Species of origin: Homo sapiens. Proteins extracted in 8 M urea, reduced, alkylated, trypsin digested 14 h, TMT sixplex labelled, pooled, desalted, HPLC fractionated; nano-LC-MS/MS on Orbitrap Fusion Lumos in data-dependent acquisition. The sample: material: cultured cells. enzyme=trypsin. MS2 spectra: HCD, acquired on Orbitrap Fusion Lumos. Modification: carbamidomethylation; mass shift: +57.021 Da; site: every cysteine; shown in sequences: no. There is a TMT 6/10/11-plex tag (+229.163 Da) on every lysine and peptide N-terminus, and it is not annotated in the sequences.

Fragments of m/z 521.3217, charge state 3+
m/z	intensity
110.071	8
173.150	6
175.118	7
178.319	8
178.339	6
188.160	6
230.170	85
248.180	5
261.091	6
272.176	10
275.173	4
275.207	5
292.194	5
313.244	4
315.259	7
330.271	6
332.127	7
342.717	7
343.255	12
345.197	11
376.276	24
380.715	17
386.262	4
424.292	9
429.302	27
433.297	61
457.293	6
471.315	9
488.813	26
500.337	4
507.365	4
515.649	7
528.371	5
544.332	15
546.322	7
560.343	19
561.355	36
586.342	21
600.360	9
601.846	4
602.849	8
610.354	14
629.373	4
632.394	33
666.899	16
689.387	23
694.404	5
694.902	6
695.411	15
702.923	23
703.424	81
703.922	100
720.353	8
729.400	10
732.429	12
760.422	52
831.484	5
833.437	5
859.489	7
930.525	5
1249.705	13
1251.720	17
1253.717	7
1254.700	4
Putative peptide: LQDENKK
Chance of being right: 90%
Calculated mass: 1560.9444 Da; Precursor mass error: -0.7 ppm; Share of listed intensity explained: 22%; Backbone bonds with an ion: 5 of 6; Neutral mass: 1560.943 Da; Order not fixed by the main ion series: N5-K6
Fragment matches: 230.170 (tag ion), 488.813 (y4²⁺), 376.276 (y1), 586.342 (b3), 610.354 (y6²⁺), 343.255 (b1), 424.292 (y3²⁺), 471.315 (b2), 315.259 (a1), 515.649 (precursor-NH3³⁺), 546.322 (y5²⁺), 601.846 (y6-NH3²⁺)